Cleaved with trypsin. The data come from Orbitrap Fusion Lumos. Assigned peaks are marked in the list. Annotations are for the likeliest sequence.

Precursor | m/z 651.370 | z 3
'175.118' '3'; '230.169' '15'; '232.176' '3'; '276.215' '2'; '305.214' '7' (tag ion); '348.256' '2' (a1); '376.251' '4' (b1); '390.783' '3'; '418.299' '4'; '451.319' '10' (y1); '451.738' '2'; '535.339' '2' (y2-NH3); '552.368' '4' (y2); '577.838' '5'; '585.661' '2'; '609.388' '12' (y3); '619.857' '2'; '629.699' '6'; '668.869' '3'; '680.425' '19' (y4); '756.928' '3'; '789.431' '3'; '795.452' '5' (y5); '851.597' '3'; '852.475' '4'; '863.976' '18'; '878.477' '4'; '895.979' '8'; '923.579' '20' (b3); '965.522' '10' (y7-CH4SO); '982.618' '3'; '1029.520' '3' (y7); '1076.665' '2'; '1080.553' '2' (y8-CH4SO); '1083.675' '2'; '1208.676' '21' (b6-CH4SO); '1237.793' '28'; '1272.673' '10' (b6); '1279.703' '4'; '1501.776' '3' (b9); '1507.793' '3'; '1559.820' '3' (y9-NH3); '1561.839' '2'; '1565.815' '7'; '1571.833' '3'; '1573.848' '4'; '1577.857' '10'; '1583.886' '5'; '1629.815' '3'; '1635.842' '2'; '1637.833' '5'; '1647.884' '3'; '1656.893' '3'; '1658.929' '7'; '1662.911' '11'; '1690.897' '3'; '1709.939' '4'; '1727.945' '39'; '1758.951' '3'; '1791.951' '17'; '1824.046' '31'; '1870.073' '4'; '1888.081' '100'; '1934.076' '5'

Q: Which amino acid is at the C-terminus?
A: Lysine (K)

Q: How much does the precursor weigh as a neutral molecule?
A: From (m/z − 1.00728) × 3 we get 1951.088 Da.

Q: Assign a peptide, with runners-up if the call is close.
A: (tmtpro)-AK(tmtpro)DSM(ox)DAGTK(tmtpro)
ID confidence: confident, 99%

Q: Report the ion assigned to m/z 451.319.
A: It is y1 at m/z 451.319: the last residue (K), charge 1+.